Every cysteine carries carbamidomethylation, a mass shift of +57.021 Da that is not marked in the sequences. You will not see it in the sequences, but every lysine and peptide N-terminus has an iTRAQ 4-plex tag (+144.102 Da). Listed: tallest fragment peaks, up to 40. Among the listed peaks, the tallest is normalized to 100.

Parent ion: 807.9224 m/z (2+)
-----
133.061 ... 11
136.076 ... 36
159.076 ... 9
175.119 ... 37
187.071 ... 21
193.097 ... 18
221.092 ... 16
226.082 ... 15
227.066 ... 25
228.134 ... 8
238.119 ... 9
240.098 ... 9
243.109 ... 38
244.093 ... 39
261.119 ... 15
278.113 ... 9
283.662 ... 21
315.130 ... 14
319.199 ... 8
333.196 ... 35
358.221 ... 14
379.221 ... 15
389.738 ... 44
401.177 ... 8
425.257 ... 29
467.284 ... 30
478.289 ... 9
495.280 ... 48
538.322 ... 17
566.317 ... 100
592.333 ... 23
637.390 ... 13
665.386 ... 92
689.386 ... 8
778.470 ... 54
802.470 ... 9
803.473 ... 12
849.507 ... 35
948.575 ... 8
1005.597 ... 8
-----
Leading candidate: VNHAVLAVGYGEQN
How sure: near certain
Chemical formula: C68[13C]3H111N20[15N]O22 | Theoretical neutral mass: 1613.8284 Da | Mass error: +1.2 ppm | Intensity explained: 70% | Neutral mass: 1613.830 Da | Peptide ends: one end was not made by the enzyme | Residues whose order the peaks leave open: V1-N2, Y10-E12
Marked peaks:
- 133.061: y1
- 136.076: imm Y
- 159.076: internal GE-CO
- 187.071: internal GE
- 193.097: internal GY-CO
- 221.092: internal GY
- 228.134: internal AVG
- 243.109: y2-H2O
- 244.093: y2-NH3
- 261.119: y2
- 278.113: internal GYG
- 315.130: internal GEQ
- 358.221: b2
- 425.257: b7²⁺
- 467.284: a3
- 495.280: b3
- 538.322: a4
- 566.317: b4
- 637.390: a5
- 665.386: b5
- 778.470: b6
- 849.507: b7
- 948.575: b8
- 1005.597: b9

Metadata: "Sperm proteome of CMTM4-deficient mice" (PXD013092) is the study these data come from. Sample: Mus musculus. Conditions of this sample: material: sperm; itraq mix: Cmtm4 knockout and wild type. Proteolysis: trypsin. The measurements were made on Q Exactive.